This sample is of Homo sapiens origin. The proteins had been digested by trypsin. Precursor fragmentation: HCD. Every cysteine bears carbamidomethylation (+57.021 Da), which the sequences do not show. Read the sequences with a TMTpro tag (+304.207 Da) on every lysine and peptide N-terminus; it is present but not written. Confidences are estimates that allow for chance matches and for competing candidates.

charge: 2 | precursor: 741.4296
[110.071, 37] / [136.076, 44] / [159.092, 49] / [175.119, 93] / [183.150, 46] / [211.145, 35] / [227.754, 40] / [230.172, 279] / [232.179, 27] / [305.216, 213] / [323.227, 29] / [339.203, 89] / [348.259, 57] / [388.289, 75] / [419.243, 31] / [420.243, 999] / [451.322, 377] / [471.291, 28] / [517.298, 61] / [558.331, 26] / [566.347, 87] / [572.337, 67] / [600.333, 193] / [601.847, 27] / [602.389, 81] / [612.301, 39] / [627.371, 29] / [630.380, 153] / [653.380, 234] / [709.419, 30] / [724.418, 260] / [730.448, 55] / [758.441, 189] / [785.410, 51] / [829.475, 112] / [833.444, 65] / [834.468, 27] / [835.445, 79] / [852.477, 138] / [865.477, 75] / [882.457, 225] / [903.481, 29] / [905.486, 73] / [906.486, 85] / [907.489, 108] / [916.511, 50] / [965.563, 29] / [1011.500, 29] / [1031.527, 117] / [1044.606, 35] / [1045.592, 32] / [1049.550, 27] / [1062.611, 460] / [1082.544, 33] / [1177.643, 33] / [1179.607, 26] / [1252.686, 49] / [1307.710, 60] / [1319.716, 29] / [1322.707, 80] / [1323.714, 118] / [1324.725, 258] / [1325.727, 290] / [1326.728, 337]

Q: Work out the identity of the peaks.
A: 451.32 [y1], 566.35 [y2], 653.38 [y3], 724.42 [y4], 852.48 [y5], 965.56 [y6], 1062.61 [y7], 420.24 [b1], 517.30 [b2], 630.38 [b3], 758.44 [b4], 829.48 [b5], 916.51 [b6], 1031.53 [b7], 834.47 [y5-H2O], 835.45 [y5-NH3], 1044.61 [y7-H2O], 1045.59 [y7-NH3], 602.39 [a3], 730.45 [a4], 183.15 [internal PL-CO], 211.15 [internal PL], 339.20 [internal PLQ], 612.30 [internal PLQASD], 305.22 [tag ion]

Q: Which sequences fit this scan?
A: DPLQASDK
Confidence: 0.99

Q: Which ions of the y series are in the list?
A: y1, y2, y3, y4, y5, y6 and y7.